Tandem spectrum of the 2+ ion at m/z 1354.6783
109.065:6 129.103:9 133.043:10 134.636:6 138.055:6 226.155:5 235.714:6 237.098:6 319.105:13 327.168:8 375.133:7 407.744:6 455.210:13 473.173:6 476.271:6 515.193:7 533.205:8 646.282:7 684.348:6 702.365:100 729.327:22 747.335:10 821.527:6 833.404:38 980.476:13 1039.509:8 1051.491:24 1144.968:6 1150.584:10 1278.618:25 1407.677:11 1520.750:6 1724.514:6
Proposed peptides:
* TGC(+57.02)VDLTITNLLEGAVAFMPEDITK, probability 0.99
Modifications: carbamidomethylation on C3; Mass error: -1.0 ppm; Bond coverage: 12 of 24; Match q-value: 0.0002; Precursor neutral mass: 2707.342 Da
Fragment matches: [(129.103, "y_1-H2O"), (133.043, "immonium C(cam)"), (319.105, "b_3"), (375.133, "internal C(+57.02)VD"), (455.210, "internal PEDI"), (476.271, "y_4"), (515.193, "b_5-H2O"), (533.205, "b_5"), (646.282, "b_6"), (684.348, "y_6-H2O"), (702.365, "y_6"), (729.327, "b_7-H2O"), (747.335, "b_7"), (833.404, "y_7"), (980.476, "y_8"), (1150.584, "y_10"), (1278.618, "y_12"), (1407.677, "y_13"), (1520.750, "y_14")]

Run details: The sample under study is from Homo sapiens. Proteins were subjected to digestion with trypsin. What were the spectra measured on? Q Exactive HF.